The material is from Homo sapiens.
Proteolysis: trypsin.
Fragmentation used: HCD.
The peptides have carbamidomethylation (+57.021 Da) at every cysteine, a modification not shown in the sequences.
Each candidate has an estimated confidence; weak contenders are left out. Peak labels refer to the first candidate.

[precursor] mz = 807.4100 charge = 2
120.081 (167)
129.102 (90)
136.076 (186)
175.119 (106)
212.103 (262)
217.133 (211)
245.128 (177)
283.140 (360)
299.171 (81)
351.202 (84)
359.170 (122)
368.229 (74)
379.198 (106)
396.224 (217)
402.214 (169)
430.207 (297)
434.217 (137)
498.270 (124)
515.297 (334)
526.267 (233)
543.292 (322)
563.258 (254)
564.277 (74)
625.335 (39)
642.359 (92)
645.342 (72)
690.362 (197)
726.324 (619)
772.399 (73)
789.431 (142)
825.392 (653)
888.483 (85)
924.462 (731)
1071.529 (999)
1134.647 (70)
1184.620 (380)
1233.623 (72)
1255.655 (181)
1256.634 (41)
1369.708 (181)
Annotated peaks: y8 (1071.529); y7 (924.462); y6 (825.392); y5 (726.324); y9 (1184.620); internal PNA (283.140); a5 (515.297); b5 (543.292); b4 (430.207); internal PN (212.103); y4 (563.258); b5-NH3 (526.267); internal PNAL (396.224); a2 (217.133); b6 (690.362); imm Y (136.076); y11 (1369.708); y10 (1255.655); b2 (245.128); a4 (402.214); imm F (120.081); b7 (789.431); y3 (434.217); b3 (359.170); y1 (175.119); internal PNALFV (642.359); internal NAL (299.171); b7-NH3 (772.399)
Best hit: FPNALFVVYEQMR
Conf.: 0.99
Mods: none | Chemical formula: C76H112N18O19S | Precursor error: -1.1 ppm | Bonds covered: 10 of 12 | Protein: tRNA wybutosine-synthesizing protein 4 (LCMT2, O60294) | Species: Homo sapiens | Neutral mass: 1612.805 Da